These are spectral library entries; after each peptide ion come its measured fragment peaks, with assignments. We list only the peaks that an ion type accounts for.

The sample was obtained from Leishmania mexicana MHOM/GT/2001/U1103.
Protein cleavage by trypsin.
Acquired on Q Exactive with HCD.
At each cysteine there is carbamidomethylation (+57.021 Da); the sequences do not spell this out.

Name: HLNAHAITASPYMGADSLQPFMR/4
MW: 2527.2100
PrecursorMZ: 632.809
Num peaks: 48
185.093 5 int(SP)
189.069 7 int(MG)
203.067 4 int(DS)
217.133 9 int(PF-CO)
223.155 8 a(2)+
233.128 29 int(PY-CO)
242.149 6 int(LQ)
244.093 5 int(GAD)
245.128 15 int(PF)
251.150 14 b(2)+
260.106 5 int(MGA)
261.124 12 int(PY)
275.644 5 y(4)++
287.148 23 b(5)++
289.133 12 y(2)-NH3+
306.160 11 y(2)+
322.666 23 b(6)++
347.182 5 b(3)-H2O+
375.133 9 int(MGAD)
379.210 14 b(7)++
394.185 4 int(NAHA)
420.727 19 b(8)-H2O++
429.732 11 b(8)++
453.228 13 y(3)+
456.247 12 b(9)-H2O++
465.251 11 b(9)++
499.762 55 b(10)-H2O++
508.767 29 b(10)++
533.254 23 y(4)-NH3+
548.287 7 b(11)-H2O++
550.281 100 y(4)+
557.294 18 b(11)++
573.289 14 b(5)+
616.330 5 a(6)+
638.826 13 b(12)++
644.324 22 b(6)+
661.313 20 y(5)-NH3+
678.338 37 y(5)+
757.409 23 b(7)+
791.426 19 y(6)+
840.443 7 b(8)-H2O+
878.453 32 y(7)+
993.483 29 y(8)+
998.516 25 b(10)-H2O+
1016.532 23 b(10)+
1064.521 7 y(9)+
1121.542 29 y(10)+
1252.580 8 y(11)+
ID confidence: 0.99

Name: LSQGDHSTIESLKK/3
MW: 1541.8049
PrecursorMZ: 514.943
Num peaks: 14
201.123 42 b(2)+
257.196 15 y(2)-H2O+
275.208 100 y(2)+
310.115 17 int(GDH)
475.321 48 y(4)+
604.364 38 y(5)+
717.440 12 y(6)+
808.362 34 b(8)-H2O+
809.337 12 b(8)-NH3+
818.503 32 y(7)+
826.371 34 b(8)+
905.538 53 y(8)+
1137.512 37 b(11)-H2O+
1214.632 32 y(11)+
ID confidence: 0.99

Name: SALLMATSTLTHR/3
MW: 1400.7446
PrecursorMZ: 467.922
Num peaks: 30
185.129 7 int(AL)
187.144 8 int(TL-CO)
199.180 59 int(LL-CO)
203.085 17 int(MA)
215.139 7 int(TL)
217.137 50 int(LM-CO)
227.175 31 int(LL)
239.114 10 int(TH)
245.132 23 int(LM)
272.160 33 b(3)+
286.122 5 int(MAT-H2O)
295.151 17 y(2)-NH3+
304.133 6 int(MAT)
312.178 18 y(2)+
396.197 13 y(3)-NH3+
413.225 52 y(3)+
526.309 39 y(4)+
627.357 53 y(5)+
670.365 5 b(7)-H2O+
696.380 6 y(6)-H2O+
697.367 9 y(6)-NH3+
714.389 85 y(6)+
797.428 10 y(7)-H2O+
798.413 11 y(7)-NH3+
815.436 88 y(7)+
868.461 17 y(8)-H2O+
869.453 13 y(8)-NH3+
886.474 100 y(8)+
1000.489 5 y(9)-NH3+
1017.514 47 y(9)+
ID confidence: 0.98

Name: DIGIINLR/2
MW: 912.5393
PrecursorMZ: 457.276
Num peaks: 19
200.139 6 int(IN-CO)
201.123 100 a(2)+
211.108 1 b(2)-H2O+
228.134 12 int(IN)
229.118 13 b(2)+
271.176 7 y(2)-NH3+
284.197 4 int(IGI)
286.139 10 b(3)+
288.202 5 y(2)+
341.219 3 int(IIN)
381.212 1 b(4)-H2O+
385.219 8 y(3)-NH3+
398.239 3 int(GIIN)
402.245 7 y(3)+
498.304 3 y(4)-NH3+
515.330 29 y(4)+
628.414 6 y(5)+
668.409 3 y(6)-NH3+
685.435 72 y(6)+
ID confidence: 0.99

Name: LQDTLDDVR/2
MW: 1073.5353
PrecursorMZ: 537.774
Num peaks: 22
187.144 2 int(TL-CO)
197.130 2 int(TL-H2O)
199.071 2 int(DT-H2O)
215.139 6 int(TL)
217.082 2 int(DT)
225.123 9 b(2)-NH3+
242.150 10 b(2)+
244.093 7 int(QD)
257.161 5 y(2)-NH3+
274.187 100 y(2)+
344.146 5 int(LDD)
389.214 20 y(3)+
472.225 2 y(8)-H2O++
504.242 19 y(4)+
617.326 10 y(5)+
700.359 5 y(6)-H2O+
718.374 26 y(6)+
815.391 4 y(7)-H2O+
816.375 4 y(7)-NH3+
833.400 50 y(7)+
944.435 12 y(8)-NH3+
961.456 6 y(8)+
ID confidence: 0.99

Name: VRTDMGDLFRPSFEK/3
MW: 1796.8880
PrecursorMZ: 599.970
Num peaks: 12
239.151 25 b(2)-NH3+
258.144 32 y(2)-H2O+
382.210 8 y(6)++
472.250 49 b(4)+
596.305 8 b(10)++
596.805 8 b(10)++ iso1
688.343 26 b(12)++
761.880 18 b(13)++
775.340 100 b(7)+
826.398 24 b(14)++
888.424 21 b(8)+
1035.504 8 b(9)+
ID confidence: 0.99